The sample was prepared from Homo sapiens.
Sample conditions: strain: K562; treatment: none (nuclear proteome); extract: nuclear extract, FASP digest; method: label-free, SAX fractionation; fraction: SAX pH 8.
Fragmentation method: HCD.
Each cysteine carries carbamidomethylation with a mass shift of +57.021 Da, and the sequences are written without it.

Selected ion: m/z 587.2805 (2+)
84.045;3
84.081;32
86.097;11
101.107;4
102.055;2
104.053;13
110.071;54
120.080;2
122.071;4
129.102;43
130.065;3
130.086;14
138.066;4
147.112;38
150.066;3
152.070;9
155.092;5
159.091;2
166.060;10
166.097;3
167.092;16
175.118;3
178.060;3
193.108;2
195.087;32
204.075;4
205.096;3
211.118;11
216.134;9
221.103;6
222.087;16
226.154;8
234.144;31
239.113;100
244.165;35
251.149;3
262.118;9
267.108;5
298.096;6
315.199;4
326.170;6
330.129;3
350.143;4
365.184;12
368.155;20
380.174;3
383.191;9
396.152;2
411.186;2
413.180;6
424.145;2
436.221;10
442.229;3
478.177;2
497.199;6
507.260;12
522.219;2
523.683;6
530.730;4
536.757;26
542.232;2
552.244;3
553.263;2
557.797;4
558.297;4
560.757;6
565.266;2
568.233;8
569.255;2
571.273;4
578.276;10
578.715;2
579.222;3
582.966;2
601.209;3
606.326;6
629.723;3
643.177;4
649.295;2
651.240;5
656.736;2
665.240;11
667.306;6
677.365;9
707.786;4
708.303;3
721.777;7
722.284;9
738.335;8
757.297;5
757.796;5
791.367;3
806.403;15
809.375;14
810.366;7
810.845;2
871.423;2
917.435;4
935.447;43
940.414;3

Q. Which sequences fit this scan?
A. THEEAVAAMSK (secure)

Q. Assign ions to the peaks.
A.
| m/z | ion |
|---|---|
| 84.045 | imm(E-H2O) |
| 84.081 | imm(K-NH3) |
| 101.107 | imm(K) |
| 102.055 | imm(E) |
| 104.053 | imm(M) |
| 110.071 | imm(H) |
| 129.102 | y1-H2O+ |
| 130.086 | y1-NH3+ |
| 147.112 | y1+ |
| 211.118 | a2+ |
| 216.134 | y2-H2O+ |
| 221.103 | b2-H2O+ |
| 234.144 | y2+ |
| 239.113 | b2+ |
| 267.108 | internal HE |
| 330.129 | internal EEA |
| 350.143 | b3-H2O+ |
| 365.184 | y3+ |
| 368.155 | b3+ |
| 396.152 | internal HEE |
| 436.221 | y4+ |
| 497.199 | b4+ |
| 507.260 | y5+ |
| 536.757 | y10++ |
| 568.233 | b5+ |
| 578.276 | parent-H2O++ |
| 606.326 | y6+ |
| 649.295 | b6-H2O+ |
| 667.306 | b6+ |
| 677.365 | y7+ |
| 738.335 | b7+ |
| 791.367 | b8-H2O+ |
| 806.403 | y8+ |
| 809.375 | b8+ |
| 917.435 | y9-H2O+ |
| 935.447 | y9+ |
| 940.414 | b9+ |

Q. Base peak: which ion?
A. The ion observed at m/z 239.113 is b2+. It represents the first 2 residues (TH), charge 1+.

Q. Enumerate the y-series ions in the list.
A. y1, y2, y3, y4, y5, y6, y7, y8, y9 and y10.